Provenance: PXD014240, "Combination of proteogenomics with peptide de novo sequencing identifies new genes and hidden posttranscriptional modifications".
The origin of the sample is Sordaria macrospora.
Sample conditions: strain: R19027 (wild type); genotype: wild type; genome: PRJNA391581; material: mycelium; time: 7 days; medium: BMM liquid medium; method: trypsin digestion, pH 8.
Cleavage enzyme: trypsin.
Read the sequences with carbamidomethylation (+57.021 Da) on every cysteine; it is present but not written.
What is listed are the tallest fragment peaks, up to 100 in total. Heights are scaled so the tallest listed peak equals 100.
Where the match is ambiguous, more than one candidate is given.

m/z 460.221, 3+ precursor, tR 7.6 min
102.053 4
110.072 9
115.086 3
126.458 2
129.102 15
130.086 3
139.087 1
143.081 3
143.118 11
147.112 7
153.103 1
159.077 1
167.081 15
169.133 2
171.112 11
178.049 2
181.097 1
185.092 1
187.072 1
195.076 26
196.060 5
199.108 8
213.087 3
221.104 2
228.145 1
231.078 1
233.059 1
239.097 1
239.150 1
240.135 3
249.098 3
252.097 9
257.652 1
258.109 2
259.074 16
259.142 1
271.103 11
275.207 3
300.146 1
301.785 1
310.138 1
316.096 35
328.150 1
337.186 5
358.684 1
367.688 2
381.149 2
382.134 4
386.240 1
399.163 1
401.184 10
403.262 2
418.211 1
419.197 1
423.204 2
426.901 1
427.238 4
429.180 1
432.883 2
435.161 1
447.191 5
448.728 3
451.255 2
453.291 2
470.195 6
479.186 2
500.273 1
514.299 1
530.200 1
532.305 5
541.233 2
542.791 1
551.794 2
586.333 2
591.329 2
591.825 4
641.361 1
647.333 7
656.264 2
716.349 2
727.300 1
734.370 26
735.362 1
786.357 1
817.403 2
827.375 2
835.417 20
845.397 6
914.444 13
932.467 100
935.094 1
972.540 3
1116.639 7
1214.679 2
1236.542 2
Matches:
  EM[+15.9949]GLPTSDEQKK [firm, 99%]
Theoretical neutral mass: 1377.6446 Da | Intensity explained: 61% | Backbone bonds with an ion: 9 of 11 | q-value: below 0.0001 | Protein match: Nuclear movement protein nudC (SMACR_05775, A0A8S8ZL94) | Taxon: Sordaria macrospora | Precursor neutral mass: 1377.641 Da | Order taken from the database: E1-M2, G3-L4
Explained peaks:
mz,ion
102.053,a1
129.102,y1-H2O
130.086,y1-NH3
143.118,internal-GL-CO
147.112,y1
171.112,internal-GL
181.097,internal-PT-H2O
199.108,internal-PT
213.087,b2-CH4SO
257.652,y4-H2O²⁺
258.109,internal-EQ
259.074,b2-H2O
275.207,y2
316.096,b3-H2O
358.684,y6-H2O²⁺
367.688,y6²⁺
386.240,y3-NH3
403.262,y3
418.211,y7²⁺
419.197,a4
429.180,b4-H2O
447.191,b4
514.299,y4-H2O
532.305,y4
542.791,y10-H2O²⁺
551.794,y10²⁺
647.333,y5
716.349,y6-H2O
734.370,y6
817.403,y7-H2O
835.417,y7
914.444,y8-H2O
932.467,y8